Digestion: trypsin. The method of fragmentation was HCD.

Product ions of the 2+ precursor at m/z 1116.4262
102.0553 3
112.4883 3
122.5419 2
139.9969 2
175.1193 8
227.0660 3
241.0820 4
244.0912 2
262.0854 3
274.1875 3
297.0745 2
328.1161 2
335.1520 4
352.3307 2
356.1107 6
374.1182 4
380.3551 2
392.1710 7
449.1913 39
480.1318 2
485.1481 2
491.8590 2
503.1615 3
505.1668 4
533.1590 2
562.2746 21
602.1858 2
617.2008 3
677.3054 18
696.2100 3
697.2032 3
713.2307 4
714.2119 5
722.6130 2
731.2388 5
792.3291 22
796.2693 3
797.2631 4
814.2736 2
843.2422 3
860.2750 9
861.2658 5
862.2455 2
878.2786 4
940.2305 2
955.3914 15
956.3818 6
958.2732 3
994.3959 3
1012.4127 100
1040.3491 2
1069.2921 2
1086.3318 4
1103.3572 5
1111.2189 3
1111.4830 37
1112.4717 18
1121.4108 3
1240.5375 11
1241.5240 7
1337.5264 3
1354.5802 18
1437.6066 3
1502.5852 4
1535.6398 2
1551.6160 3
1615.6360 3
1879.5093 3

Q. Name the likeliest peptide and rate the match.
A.
1) EDEENNM(+15.99)NEVGYDDIGGC(+57.02)R, probability 99%

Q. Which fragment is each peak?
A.
102.0553 → a1
175.1193 → y1
227.0660 → b2-H2O
244.0912 → int EN
262.0854 → int NM(+15.99)
335.1520 → y2
356.1107 → b3-H2O
374.1182 → b3
392.1710 → y3
449.1913 → y4
485.1481 → b4-H2O
503.1615 → b4
505.1668 → int ENNM(+15.99)
562.2746 → y5
617.2008 → b5
677.3054 → y6
713.2307 → b6-H2O
714.2119 → b6-NH3
731.2388 → b6
792.3291 → y7
860.2750 → b7-H2O
861.2658 → b7-NH3
878.2786 → b7
955.3914 → y8
994.3959 → y17++
1012.4127 → y9
1103.3572 → b9-H2O
1111.4830 → y10
1240.5375 → y11
1337.5264 → y12-NH3
1354.5802 → y12
1437.6066 → y13-CH4SO
1615.6360 → y14

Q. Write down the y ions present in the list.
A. y1, y2, y3, y4, y5, y6, y7, y8, y9, y10, y11, y12, y14 and y17.

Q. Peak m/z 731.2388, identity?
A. The ion b6 accounts for m/z 731.2388: the first 6 residues (EDEENN), charge 1+.

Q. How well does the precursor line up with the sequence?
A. The deviation from the calculated m/z of 1116.4262 is 0.0 ppm.